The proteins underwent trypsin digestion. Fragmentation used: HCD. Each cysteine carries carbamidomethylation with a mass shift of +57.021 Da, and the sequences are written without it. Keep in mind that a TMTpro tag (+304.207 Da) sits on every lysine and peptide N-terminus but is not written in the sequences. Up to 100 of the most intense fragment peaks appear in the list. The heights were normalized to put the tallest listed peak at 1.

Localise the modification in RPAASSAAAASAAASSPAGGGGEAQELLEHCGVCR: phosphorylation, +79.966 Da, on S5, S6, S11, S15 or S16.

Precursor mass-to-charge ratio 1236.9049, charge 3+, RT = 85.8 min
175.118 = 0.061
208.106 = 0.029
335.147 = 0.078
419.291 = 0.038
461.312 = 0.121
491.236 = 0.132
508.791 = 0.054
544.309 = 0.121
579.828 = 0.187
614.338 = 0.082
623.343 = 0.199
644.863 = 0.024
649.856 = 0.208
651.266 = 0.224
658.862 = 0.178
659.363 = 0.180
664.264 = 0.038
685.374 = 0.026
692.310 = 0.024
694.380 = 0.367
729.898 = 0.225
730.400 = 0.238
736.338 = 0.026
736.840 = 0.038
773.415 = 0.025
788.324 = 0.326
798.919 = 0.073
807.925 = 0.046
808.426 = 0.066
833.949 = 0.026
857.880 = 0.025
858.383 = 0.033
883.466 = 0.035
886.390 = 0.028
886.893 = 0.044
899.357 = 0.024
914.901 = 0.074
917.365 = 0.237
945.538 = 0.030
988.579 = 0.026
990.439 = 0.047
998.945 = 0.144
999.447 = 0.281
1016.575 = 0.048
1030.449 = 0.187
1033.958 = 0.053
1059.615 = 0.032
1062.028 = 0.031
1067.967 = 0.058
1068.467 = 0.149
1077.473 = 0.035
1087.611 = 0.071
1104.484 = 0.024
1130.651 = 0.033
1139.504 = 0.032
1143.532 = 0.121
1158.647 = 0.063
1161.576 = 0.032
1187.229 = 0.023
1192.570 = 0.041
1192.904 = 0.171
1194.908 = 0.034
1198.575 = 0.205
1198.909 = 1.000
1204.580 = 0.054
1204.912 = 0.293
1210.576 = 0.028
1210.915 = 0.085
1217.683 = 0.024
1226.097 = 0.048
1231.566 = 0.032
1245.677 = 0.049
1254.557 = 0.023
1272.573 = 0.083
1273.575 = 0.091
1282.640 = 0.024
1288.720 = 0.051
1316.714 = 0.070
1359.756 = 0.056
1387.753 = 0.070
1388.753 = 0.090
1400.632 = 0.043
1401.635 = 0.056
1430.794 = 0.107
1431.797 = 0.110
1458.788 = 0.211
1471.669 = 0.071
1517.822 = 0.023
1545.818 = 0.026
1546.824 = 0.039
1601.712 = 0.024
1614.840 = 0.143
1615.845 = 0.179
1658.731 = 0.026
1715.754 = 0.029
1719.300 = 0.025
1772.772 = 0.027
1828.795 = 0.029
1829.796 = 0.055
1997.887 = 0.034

b15++ at 773.415 and b15 at 1545.818 can be explained by S16 but not by S15. S16, not S11, is consistent with b13++ at 694.380, b14++ at 729.898 and b14 at 1458.788. b13++ at 694.380, b14++ at 729.898 and b14 at 1458.788 will fit S16 but will not fit S6. Site: S16. Peptide: RPAASSAAAASAAASS[Phospho]PAGGGGEAQELLEHCGVCR.

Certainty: high
Assigned peaks: 694.380 b13++ | 788.324 y6 | 999.447 y19++ iso1 | 730.400 b14++ iso1 | 917.365 y7 | 729.898 b14++ | 651.266 y5 | 1458.788 b14 | 649.856 b12-H2O++ | 623.343 b11++ | 579.828 b10++ | 1030.449 y8 | 659.363 b12++ iso1 | 1615.845 b16-H3PO4 iso1 | 658.862 b12++ | 998.945 y19++ | 1614.840 b16-H3PO4 | 491.236 y4 | 1143.532 y9 | 461.312 b1 | 544.309 b9++ | 1431.797 a14 iso1 | 1430.794 a14 | 1273.575 y10 iso1 | 1388.753 b13 iso1 | 1272.573 y10 | 614.338 b11-H2O++ | 335.147 y2 | 914.901 y17++ | 1471.669 y12 | 1087.611 b9 | 1316.714 b12 | 1387.753 b13 | 808.426 b16-H3PO4++ iso1 | 1158.647 b10 | 175.118 y1 | 1359.756 a13 | 1401.635 y11 iso1 | 1829.796 y17 iso1 | 508.791 b8++ | 1288.720 a12 | 1245.677 b11 | 1016.575 b8 | 990.439 y19-NH3++ | 807.925 b16-H3PO4++ | 886.893 y16++ iso1 | 1400.632 y11 | 1546.824 b15 iso1 | 736.840 y12++ iso1 | 858.383 y15++ iso1 | 1130.651 a10 | 1059.615 a9 | 945.538 b7 | 1828.795 y17 | 886.390 y16++ | 1545.818 b15 | 685.374 b13-H2O++ | 988.579 a8 | 736.338 y12++ | 857.880 y15++ | 773.415 b15++ | 692.310 y11-NH3++ | 899.357 y7-H2O | 1217.683 a11 | 1254.557 y10-H2O | 1517.822 a15